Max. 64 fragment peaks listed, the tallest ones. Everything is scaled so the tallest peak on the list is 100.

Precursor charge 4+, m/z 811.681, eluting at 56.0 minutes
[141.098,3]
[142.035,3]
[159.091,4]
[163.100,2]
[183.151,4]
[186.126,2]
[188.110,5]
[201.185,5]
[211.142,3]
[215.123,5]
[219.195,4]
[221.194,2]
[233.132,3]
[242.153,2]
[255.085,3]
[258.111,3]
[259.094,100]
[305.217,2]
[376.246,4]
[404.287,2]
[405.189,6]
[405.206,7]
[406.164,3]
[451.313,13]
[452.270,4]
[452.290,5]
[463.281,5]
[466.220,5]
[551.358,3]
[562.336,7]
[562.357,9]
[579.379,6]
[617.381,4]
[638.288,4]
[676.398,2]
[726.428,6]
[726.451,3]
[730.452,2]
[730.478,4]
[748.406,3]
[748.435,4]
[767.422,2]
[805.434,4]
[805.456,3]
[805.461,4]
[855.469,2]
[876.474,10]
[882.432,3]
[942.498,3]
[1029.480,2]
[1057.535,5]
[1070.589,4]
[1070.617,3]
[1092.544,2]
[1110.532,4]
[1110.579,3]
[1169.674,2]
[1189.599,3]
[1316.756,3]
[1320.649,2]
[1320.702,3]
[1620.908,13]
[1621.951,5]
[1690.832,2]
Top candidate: [+304.2054]-ASVWGAM[+15.9949]SPIIQEVALNVDSEFQK[+304.2054] - 0.90
Modifications: an iTRAQ 8-plex tag on the N-terminus, oxidation on M7 and an iTRAQ 8-plex tag on K24 | Calculated mass: 3242.7107 Da | Matched intensity: 22% | Cleavages seen: 11 of 23 | Measured neutral mass: 3242.695 Da | Order taken from the database: M7-I10, I11-V18, D19-E21
Identified fragments:
- y1, 451.313
- y2, 579.379
- y3, 726.451
- y6, 1057.535
- b1, 376.246
- b2, 463.281
- b3, 562.357
- b4, 748.435
- b5, 805.456
- b6, 876.474
- b10, 1320.702
- b8-H2O, 1092.544
- b9-H2O, 1189.599
- int(PIIQ), 452.290
- imm(W), 159.091

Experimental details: The sample is from Arachis hypogaea. Digestion enzyme: trypsin. What were the spectra measured on? TripleTOF 5600.